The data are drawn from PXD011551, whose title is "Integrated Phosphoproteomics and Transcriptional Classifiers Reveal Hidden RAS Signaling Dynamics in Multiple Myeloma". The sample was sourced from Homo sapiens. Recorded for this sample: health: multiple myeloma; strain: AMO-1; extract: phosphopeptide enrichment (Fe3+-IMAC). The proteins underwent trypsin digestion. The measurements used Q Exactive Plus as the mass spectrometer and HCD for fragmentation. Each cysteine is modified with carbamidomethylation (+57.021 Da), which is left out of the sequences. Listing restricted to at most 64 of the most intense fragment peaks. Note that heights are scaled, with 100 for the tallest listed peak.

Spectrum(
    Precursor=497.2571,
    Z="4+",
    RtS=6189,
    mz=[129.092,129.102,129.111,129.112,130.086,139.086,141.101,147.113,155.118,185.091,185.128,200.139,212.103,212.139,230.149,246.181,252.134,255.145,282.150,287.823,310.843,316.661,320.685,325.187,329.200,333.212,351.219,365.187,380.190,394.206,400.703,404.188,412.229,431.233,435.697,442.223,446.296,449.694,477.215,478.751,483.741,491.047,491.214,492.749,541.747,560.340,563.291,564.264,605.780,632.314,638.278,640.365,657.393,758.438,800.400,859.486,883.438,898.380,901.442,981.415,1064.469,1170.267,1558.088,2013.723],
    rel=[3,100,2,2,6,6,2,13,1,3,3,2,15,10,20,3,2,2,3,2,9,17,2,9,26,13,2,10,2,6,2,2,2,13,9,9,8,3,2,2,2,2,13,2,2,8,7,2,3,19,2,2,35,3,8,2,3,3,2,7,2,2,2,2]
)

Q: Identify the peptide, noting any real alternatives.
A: TKPPRPDS[+79.9663]PATTPNISVK
Confidence: 0.98

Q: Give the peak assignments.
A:
m/z 129.102: y1-H2O
m/z 657.393: y6
m/z 329.200: y6++
m/z 230.149: b2
m/z 431.233: b8-H3PO4++
m/z 333.212: y3
m/z 147.113: y1
m/z 212.139: b2-H2O
m/z 325.187: internal-PNI
m/z 560.340: y5
m/z 446.296: y4
m/z 563.291: internal-PPRPD
m/z 130.086: y1-NH3
m/z 605.780: b11-H2O++
m/z 758.438: y7
m/z 246.181: y2
m/z 859.486: y8
m/z 492.749: precursor-H2O++++
m/z 320.685: y6-NH3++
m/z 564.264: b10++
m/z 129.112: imm R
m/z 640.365: y6-NH3

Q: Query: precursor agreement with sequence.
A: Computed m/z 497.2569, giving +0.5 ppm error.

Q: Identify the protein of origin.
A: ETS-related transcription factor Elf-1 (ELF1, P32519), residues 180 to 197.

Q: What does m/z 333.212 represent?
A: That peak, m/z 333.212, is y3: the last 3 residues (SVK), charge 1+.